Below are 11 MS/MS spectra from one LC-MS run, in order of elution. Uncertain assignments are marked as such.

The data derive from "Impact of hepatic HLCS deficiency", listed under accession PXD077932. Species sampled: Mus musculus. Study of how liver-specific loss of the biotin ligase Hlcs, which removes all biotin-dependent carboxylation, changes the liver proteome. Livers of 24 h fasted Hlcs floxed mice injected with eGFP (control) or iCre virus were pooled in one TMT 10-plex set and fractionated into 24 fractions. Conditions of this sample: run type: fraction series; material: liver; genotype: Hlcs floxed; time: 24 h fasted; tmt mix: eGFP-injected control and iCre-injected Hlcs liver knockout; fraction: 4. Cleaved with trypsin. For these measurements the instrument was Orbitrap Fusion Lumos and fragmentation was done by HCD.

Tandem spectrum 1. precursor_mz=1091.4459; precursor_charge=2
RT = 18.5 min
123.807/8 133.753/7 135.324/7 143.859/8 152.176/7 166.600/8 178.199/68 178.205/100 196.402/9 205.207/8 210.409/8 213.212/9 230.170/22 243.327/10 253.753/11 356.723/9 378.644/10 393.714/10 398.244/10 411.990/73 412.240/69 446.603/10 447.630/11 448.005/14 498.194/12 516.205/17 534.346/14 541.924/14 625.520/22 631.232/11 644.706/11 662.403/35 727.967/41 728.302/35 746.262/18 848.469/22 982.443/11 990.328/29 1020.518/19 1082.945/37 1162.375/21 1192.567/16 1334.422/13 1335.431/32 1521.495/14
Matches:
* ERDDDDEDGDGDADGATGK[+229.1629] | 90%
Precursor mass error: -0.4 ppm; Bonds covered: 8 of 18; Protein match: Methionine aminopeptidase 2 (Metap2, O08663)
Labelled peaks: 1082.945 (parent-NH3++); 662.403 (y5+); 990.328 (b8+); 230.170 (whole tag); 848.469 (y7+); 1162.375 (b10+); 1020.518 (y9+); 746.262 (b6+); 516.205 (b4+); 1192.567 (y11+); 534.346 (y3+); 1334.422 (b12+); 498.194 (b4-H2O+); 631.232 (b5+)

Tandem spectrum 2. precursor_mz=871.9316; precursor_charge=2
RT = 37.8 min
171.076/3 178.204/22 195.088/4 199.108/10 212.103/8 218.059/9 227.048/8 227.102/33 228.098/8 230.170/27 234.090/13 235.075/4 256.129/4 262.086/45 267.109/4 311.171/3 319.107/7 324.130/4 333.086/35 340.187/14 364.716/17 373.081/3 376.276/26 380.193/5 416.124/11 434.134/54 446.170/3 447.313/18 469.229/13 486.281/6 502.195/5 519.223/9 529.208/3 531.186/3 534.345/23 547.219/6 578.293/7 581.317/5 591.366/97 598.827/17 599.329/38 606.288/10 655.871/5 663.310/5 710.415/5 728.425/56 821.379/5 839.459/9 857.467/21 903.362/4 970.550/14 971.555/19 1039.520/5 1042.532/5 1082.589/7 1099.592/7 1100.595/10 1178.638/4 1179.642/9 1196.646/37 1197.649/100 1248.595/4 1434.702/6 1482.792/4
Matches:
* TC[+57.0215]GDIPELEHGSAK[+229.1629] | 99%
Precursor mass error: -1.2 ppm; Bonds covered: 12 of 13; Protein match: Complement factor H (Cfh, P06909)
Labelled peaks: 591.366 (y4+); 728.425 (y5+); 434.134 (b4+); 262.086 (b2+); 1196.646 (y9+); 333.086 (internal C[+57.0215]GD); 227.102 (internal PE); 230.170 (whole tag); 376.276 (y1+); 534.345 (y3+); 857.467 (y6+); 447.313 (y2+); 598.827 (y9++); 970.550 (y7+); 340.187 (internal IPE); 234.090 (a2+); 469.229 (internal PELE); 416.124 (b4-H2O+); 606.288 (internal PELEH); 199.108 (internal PE-CO); 519.223 (a5+); 839.459 (y6-H2O+); 218.059 (internal C[+57.0215]G); 1099.592 (y8+); 319.107 (b3+); 547.219 (b5+); 663.310 (internal PELEHG); 710.415 (y5-H2O+); 380.193 (internal LEH); 195.088 (internal HG); 1178.638 (y9-H2O+); 267.109 (internal EH); 324.130 (internal EHG); 446.170 (internal C[+57.0215]GDI); 529.208 (b5-H2O+)

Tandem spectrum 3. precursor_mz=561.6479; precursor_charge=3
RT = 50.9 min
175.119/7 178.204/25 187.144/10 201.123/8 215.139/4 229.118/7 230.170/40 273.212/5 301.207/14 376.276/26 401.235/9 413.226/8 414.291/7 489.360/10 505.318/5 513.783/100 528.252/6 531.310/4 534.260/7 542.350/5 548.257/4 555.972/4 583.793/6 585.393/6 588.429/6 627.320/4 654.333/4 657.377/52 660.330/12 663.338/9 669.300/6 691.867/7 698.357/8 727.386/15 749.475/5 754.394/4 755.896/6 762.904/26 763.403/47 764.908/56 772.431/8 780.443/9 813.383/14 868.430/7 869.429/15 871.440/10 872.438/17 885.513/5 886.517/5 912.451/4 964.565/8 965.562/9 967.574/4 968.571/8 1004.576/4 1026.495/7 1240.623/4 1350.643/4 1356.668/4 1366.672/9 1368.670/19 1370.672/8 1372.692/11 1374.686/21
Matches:
* [+229.1629]-AIQDAGC[+57.0215]QVLK[+229.1629] with a sodium ion in place of a proton (+21.982 Da); the site is not settled | 40%
* other | 60%
Labelled peaks: 230.170 (whole tag); 376.276 (y1+); 301.207 (b1+); 489.360 (y2+); 691.867 (y10++); 414.291 (b2+); 588.429 (y3+); 542.350 (b3+); 273.212 (a1+); 1004.576 (y7+); 555.972 (parent-NH3+++)

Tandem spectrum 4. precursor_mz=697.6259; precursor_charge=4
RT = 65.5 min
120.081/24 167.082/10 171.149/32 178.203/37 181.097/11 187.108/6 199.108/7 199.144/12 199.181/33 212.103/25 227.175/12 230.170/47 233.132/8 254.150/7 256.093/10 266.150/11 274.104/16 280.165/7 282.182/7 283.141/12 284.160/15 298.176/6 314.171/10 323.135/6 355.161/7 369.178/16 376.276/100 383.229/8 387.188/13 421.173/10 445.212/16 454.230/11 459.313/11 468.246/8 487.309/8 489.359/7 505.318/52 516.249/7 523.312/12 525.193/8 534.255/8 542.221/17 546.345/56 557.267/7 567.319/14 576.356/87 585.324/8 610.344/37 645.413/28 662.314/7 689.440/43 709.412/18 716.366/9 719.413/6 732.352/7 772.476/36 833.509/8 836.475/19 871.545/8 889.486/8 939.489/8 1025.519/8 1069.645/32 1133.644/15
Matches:
* VVDASIMPSVVSGNLNAPTVM[+15.9949]IAEK[+229.1629] | 90%
Precursor mass error: -0.6 ppm; Bonds covered: 10 of 24; Protein match: Choline dehydrogenase, mitochondrial (Chdh, Q8BJ64)
Labelled peaks: 376.276 (y1+); 576.356 (y3+); 505.318 (y2+); 230.170 (whole tag); 689.440 (y4+); 772.476 (y5-CH4SO+); 171.149 (a2+); 1069.645 (y8-CH4SO+); 836.475 (y5+); 445.212 (internal PTVM[+15.9949]); 274.104 (internal DAS); 284.160 (internal PSV); 1133.644 (y8+); 387.188 (internal DASI); 283.141 (internal NAP); 199.144 (b2+); 266.150 (internal PSV-H2O); 454.230 (b5-H2O+); 314.171 (b3+); 256.093 (internal DAS-H2O); 716.366 (b7+); 585.324 (b6+); 871.545 (y6-CH4SO+); 487.309 (y2-H2O+); 383.229 (internal PSVV); 280.165 (y3-NH3++); 298.176 (internal PTV)

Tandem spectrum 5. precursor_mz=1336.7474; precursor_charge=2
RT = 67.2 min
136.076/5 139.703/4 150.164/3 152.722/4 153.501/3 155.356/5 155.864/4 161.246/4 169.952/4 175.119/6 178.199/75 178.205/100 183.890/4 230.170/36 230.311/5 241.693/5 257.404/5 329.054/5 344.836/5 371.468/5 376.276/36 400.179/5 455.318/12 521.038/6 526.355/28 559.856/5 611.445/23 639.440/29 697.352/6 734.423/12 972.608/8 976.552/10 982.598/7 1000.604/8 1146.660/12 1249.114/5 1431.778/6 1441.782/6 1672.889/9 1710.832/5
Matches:
* [+229.1629]-KPALPYTPGSDVAGIIESVGDK[+229.1629] | 60%
* K[+229.1629]PALPYTPGSDVAGIIESVGDK[+229.1629] | 25%
* other | 15%
The peaks do not settle the modification site.
Protein match: Quinone oxidoreductase (Cryz, P47199)
Labelled peaks, taking the likeliest candidate: 230.170 (whole tag); 376.276 (y1+); 639.440 (b4+); 526.355 (b3+); 611.445 (a4+); 455.318 (b2+); 734.423 (y5+); 1146.660 (y9+); 976.552 (y7+); 1672.889 (y15+); 972.608 (a7+); 1000.604 (b7+); 982.598 (b7-H2O+); 1431.778 (y12+); 136.076 (imm. Y)

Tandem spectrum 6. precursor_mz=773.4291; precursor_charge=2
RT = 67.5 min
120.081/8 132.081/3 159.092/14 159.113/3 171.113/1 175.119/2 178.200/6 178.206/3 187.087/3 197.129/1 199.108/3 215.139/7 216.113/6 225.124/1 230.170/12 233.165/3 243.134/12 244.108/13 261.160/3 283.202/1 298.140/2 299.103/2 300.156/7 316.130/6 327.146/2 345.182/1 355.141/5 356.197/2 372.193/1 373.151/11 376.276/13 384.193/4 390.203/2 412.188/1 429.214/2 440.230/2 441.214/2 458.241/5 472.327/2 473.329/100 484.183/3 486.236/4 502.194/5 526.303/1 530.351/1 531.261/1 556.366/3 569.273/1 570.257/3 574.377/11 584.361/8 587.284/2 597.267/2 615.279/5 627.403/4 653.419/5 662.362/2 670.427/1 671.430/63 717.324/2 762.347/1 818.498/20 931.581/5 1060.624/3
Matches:
* LEGWELFPTPK[+229.1629] | 99%
Precursor mass error: -0.3 ppm; Bonds covered: 9 of 10; Protein match: NADH dehydrogenase [ubiquinone] 1 alpha subcomplex subunit 11 (Ndufa11, Q9D8B4)
Labelled peaks: 473.329 (y2+); 671.430 (y4+); 818.498 (y5+); 159.092 (imm. W); 376.276 (y1+); 244.108 (internal GW); 230.170 (whole tag); 243.134 (b2+); 373.151 (internal EGW); 574.377 (y3+); 120.081 (imm. F); 215.139 (a2+); 300.156 (b3+); 316.130 (internal WE); 216.113 (internal GW-CO); 653.419 (y4-H2O+); 458.241 (a4+); 502.194 (internal EGWE); 355.141 (internal EGW-H2O); 615.279 (b5+); 931.581 (y6+); 486.236 (b4+); 261.160 (internal LF); 233.165 (internal LF-CO); 556.366 (y3-H2O+); 199.108 (internal PT); 1060.624 (y7+); 429.214 (internal WEL); 587.284 (a5+); 390.203 (internal ELF); 597.267 (b5-H2O+); 171.113 (internal PT-CO); 225.124 (b2-H2O+); 372.193 (internal ELF-H2O)

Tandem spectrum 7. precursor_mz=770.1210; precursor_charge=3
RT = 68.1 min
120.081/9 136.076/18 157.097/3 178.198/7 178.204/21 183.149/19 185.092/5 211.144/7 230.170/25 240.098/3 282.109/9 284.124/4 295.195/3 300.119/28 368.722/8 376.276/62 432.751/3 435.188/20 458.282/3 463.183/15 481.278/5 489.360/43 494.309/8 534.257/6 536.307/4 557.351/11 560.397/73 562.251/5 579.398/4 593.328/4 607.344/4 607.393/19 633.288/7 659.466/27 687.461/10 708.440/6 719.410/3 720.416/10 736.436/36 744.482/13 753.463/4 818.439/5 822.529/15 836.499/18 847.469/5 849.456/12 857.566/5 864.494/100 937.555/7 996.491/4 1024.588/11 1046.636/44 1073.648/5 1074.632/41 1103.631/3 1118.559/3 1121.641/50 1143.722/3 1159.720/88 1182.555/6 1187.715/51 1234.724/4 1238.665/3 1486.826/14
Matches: not identified

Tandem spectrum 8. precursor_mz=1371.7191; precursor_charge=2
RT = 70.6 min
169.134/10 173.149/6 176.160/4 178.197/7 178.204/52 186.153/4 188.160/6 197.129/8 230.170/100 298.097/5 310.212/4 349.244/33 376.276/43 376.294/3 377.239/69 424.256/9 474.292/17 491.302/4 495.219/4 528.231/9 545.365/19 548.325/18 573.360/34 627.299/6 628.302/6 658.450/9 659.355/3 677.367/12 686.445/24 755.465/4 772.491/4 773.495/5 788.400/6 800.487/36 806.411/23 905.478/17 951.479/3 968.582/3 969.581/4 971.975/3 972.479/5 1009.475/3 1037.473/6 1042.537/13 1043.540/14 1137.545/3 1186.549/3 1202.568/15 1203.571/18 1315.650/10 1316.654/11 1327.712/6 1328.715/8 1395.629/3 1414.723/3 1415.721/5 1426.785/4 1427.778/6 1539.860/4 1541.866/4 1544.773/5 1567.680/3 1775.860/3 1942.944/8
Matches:
* [+229.1629]-FPVLNPATEEVIC[+57.0215]HVEEGDK[+229.1629] selected as M+1 | 99%
Bonds covered: 16 of 19
Labelled peaks: 230.170 (whole tag); 377.239 (b1+); 376.276 (y1+); 800.487 (b5+); 573.360 (b3+); 349.244 (a1+); 686.445 (b4+); 806.411 (y5+); 545.365 (a3+); 548.325 (y3+); 1203.571 (y8+ M+1); 905.478 (y6+); 474.292 (b2+); 1202.568 (y8+); 1043.540 (y7+ M+1); 1042.537 (y7+); 677.367 (y4+); 1316.654 (y9+ M+1); 1315.650 (y9+); 169.134 (internal PV-CO); 528.231 (internal PATEE); 658.450 (a4+); 424.256 (internal PVLN); 1328.715 (b10+ M+1); 197.129 (internal PV); 1427.778 (b11+ M+1); 1327.712 (b10+); 628.302 (internal PATEEV M+1); 627.299 (internal PATEEV); 788.400 (y5-H2O+); 773.495 (a5+ M+1); 1415.721 (y10+ M+1); 298.097 (internal C[+57.0215]H); 969.581 (b7+ M+1); 772.491 (a5+); 1426.785 (b11+); 495.219 (internal HVEE); 310.212 (internal PVL); 491.302 (y2+); 1539.860 (b12+); 659.355 (y4-H2O+); 968.582 (b7+); 1414.723 (y10+)

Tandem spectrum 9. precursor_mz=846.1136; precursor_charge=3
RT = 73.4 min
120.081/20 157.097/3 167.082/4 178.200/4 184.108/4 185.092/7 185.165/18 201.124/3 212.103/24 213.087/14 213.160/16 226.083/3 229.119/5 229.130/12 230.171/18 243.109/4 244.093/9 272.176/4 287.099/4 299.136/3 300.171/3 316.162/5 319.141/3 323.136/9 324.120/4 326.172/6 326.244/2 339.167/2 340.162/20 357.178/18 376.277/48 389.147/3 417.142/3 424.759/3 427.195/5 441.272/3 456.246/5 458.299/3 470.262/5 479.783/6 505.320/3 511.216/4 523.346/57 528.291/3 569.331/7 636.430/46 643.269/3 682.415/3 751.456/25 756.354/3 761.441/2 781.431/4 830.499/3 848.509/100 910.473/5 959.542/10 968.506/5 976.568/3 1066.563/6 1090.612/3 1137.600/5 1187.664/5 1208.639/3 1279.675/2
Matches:
* LVIDQIDNGFFSPNQPDLFK[+229.1629] | 99%
Precursor mass error: -0.9 ppm; Bonds covered: 14 of 19; Protein match: Glycogen phosphorylase, liver form (Pygl, Q9ET01)
Labelled peaks: 848.509 (y5+); 523.346 (y2+); 376.277 (y1+); 636.430 (y3+); 751.456 (y4+); 212.103 (internal PN); 120.081 (imm. F); 340.162 (internal PNQ); 357.178 (internal IDQ); 230.171 (whole tag); 185.165 (a2+); 213.160 (b2+); 213.087 (internal PD); 959.542 (y6-NH3+); 244.093 (internal DQ); 569.331 (b5+); 185.092 (internal SP); 479.783 (y6-H2O++); 326.172 (internal PDL); 470.262 (internal IDQI); 968.506 (b9+); 427.195 (internal SPNQ); 456.246 (internal VIDQ); 1187.664 (y8+); 229.119 (internal ID); 243.109 (internal NQ); 167.082 (internal SP-H2O); 184.108 (internal PN-CO); 287.099 (internal DNG); 441.272 (b4+); 830.499 (y5-H2O+); 424.759 (y5++); 682.415 (b6+); 201.124 (internal ID-CO); 319.141 (internal NGF); 976.568 (y6+); 299.136 (internal SPN); 1090.612 (y7+); 157.097 (internal SP-CO); 326.244 (b3+)

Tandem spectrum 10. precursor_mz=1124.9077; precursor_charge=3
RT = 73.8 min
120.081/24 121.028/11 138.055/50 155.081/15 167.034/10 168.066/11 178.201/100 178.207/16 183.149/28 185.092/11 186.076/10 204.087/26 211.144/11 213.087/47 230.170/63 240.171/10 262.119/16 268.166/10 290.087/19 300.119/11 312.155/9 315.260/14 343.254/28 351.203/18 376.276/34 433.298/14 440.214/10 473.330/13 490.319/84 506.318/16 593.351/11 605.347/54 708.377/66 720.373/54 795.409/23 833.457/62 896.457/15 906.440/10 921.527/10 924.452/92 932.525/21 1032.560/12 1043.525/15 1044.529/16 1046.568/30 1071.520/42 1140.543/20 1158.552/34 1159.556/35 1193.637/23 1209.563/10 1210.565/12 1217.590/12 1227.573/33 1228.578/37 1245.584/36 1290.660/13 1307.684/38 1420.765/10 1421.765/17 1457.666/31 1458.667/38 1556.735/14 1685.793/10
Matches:
* [+229.1629]-IYSDSEFSSPDVQGPIINFNVLDDGGK[+229.1629] selected as M+1 | 99%
Bonds covered: 22 of 26; Protein match: Molybdenum cofactor sulfurase (Mocos, Q14CH1)
Labelled peaks: 924.452 (b6+); 490.319 (y3+); 708.377 (b4+); 230.170 (whole tag); 833.457 (y6+); 720.373 (y5+); 605.347 (y4+); 213.087 (internal PD); 1071.520 (b7+); 1307.684 (y10+); 1458.667 (b11+ M+1); 1228.578 (b9-H2O+ M+1); 1245.584 (b9+); 1159.556 (b8+ M+1); 376.276 (y1+); 1158.552 (b8+); 1227.573 (b9-H2O+); 1457.666 (b11+); 1046.568 (y8+); 343.254 (b1+); 183.149 (internal PI-CO); 120.081 (imm. F); 1193.637 (y9+); 795.409 (b5+); 932.525 (y7+); 1140.543 (b8-H2O+); 1421.765 (y11+ M+1); 1044.529 (a7+ M+1); 262.119 (internal NF); 506.318 (b2+); 896.457 (a6+); 1043.525 (a7+); 155.081 (internal GP); 315.260 (a1+); 1556.735 (b12+); 433.298 (y2+); 1290.660 (y10-NH3+); 1217.590 (a9+); 300.119 (internal SPD); 185.092 (internal SP); 593.351 (b3+); 211.144 (internal PI); 1420.765 (y11+); 268.166 (internal GPI); 440.214 (internal PDVQ); 906.440 (b6-H2O+); 312.155 (internal PDV)

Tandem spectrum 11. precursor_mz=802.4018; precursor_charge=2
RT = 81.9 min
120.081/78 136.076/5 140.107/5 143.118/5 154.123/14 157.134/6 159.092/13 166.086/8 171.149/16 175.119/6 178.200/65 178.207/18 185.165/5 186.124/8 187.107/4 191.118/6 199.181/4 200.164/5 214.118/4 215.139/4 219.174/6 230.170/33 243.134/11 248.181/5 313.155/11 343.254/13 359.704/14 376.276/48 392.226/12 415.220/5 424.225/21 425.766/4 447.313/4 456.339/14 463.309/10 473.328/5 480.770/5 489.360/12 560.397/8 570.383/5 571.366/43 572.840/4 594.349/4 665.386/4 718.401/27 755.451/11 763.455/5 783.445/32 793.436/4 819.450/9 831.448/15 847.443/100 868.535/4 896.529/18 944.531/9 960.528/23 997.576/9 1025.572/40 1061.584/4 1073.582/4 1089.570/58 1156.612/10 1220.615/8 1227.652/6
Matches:
* [+229.1629]-LLDM[+15.9949]ELEMAFF | 99%
Precursor mass error: +0.9 ppm; Bonds covered: 10 of 10; Protein match: Fumarylacetoacetase (Fah, P35505)
Labelled peaks: 847.443 (b5+); 120.081 (imm. F); 1089.570 (b7+); 571.366 (b3+); 1025.572 (b7-CH4SO+); 230.170 (whole tag); 783.445 (b5-CH4SO+); 718.401 (b4+); 960.528 (b6+); 896.529 (b6-CH4SO+); 456.339 (b2+); 343.254 (b1+); 313.155 (y2+); 1156.612 (b8-CH4SO+); 819.450 (a5+); 1220.615 (b8+); 166.086 (y1+); 1227.652 (b9-CH4SO+)